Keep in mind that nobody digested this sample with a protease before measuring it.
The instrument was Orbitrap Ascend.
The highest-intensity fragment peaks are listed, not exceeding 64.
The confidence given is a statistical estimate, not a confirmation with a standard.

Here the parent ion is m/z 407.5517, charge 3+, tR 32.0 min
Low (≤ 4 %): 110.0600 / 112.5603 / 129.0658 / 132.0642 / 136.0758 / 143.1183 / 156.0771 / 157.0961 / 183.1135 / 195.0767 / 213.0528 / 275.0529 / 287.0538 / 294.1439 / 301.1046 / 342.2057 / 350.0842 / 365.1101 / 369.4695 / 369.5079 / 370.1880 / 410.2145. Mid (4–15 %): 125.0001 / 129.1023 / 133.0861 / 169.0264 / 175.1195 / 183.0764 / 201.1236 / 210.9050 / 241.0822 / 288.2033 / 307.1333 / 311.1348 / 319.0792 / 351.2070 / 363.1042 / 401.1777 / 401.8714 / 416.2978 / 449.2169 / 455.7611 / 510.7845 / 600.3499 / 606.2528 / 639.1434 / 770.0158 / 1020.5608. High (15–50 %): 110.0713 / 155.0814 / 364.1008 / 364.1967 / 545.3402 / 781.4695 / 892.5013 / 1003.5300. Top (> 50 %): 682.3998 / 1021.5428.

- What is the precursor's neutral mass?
  1219.633 Da, from (m/z − 1.00728) × 3.

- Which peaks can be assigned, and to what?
  175.12 = y1 | 288.20 = y2 | 416.30 = y3 | 545.34 = y4 | 682.40 = y5 | 781.47 = y6 | 455.76 = y7++ | 183.08 = b2 | 311.13 = b3 | 892.50 = y7-H2O | 1020.56 = y8-H2O | 1021.54 = y8-NH3 | 510.78 = y8-H2O++ | 155.08 = a2 | 401.87 = parent-NH3+++ | 110.07 = immonium H

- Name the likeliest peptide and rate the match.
  [Gln->pyro-Glu]-QAQEVHEKLR, probability 99%

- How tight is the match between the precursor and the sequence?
  The theoretical value, m/z 407.5509, yields a relative error of +1.9 ppm.

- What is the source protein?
  Triosephosphate isomerase (TPI1, P60174), residues 181 to 190.

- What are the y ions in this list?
  y1, y2, y3, y4, y5, y6 and y7.